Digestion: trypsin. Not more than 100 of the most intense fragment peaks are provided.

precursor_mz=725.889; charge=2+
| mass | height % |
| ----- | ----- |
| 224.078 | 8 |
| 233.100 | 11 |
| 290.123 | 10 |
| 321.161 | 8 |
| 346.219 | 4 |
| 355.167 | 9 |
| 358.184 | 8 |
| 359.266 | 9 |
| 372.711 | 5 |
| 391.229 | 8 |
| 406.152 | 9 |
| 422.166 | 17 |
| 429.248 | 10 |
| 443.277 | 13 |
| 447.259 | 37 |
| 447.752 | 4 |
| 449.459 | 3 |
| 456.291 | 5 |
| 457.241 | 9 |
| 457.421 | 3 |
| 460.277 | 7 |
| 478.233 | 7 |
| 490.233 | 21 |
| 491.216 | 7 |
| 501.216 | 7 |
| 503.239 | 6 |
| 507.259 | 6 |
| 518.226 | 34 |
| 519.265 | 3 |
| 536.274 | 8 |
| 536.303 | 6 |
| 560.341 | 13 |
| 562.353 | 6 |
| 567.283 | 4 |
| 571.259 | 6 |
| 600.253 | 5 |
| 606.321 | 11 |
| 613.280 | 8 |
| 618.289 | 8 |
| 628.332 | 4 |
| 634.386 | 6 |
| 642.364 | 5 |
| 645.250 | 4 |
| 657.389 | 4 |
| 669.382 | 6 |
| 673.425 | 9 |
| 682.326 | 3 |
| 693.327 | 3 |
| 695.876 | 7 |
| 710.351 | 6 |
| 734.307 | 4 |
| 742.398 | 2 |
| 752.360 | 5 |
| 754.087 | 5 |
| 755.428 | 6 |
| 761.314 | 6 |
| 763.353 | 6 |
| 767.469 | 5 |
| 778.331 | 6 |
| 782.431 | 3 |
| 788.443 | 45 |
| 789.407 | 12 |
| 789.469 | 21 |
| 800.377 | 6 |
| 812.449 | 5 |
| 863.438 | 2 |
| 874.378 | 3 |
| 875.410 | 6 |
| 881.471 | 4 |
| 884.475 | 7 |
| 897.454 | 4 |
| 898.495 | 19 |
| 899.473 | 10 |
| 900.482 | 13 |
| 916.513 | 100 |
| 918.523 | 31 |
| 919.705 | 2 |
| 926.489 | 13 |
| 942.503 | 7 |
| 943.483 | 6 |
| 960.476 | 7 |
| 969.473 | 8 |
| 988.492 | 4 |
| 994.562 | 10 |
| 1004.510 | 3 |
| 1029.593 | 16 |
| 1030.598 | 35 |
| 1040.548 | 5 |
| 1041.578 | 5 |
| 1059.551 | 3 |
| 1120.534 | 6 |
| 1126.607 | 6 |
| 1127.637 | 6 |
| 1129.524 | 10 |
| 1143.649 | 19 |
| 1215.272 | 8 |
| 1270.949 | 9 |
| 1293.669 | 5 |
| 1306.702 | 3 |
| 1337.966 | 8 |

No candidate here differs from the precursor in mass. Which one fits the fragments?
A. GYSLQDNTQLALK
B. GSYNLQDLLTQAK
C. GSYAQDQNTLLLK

B, namely GSYNLQDLLTQAK. Matched b and y fragment ions: 4 for A, 11 for B and 2 for C.

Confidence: 99%
Labelled peaks: 916.513 [y8], 788.443 [y7], 447.259 [y4], 518.226 [b5-NH3], 898.495 [y8-H2O], 1143.649 [y10], 422.166 [b4], 1029.593 [y9], 560.341 [y5], 429.248 [y4-H2O], 899.473 [y8-NH3], 673.425 [y6], 478.233 [internal SYNL], 761.314 [b7-NH3], 778.331 [b7], 1126.607 [y10-NH3], 874.378 [b8-NH3], 1306.702 [y11], 1004.510 [b9]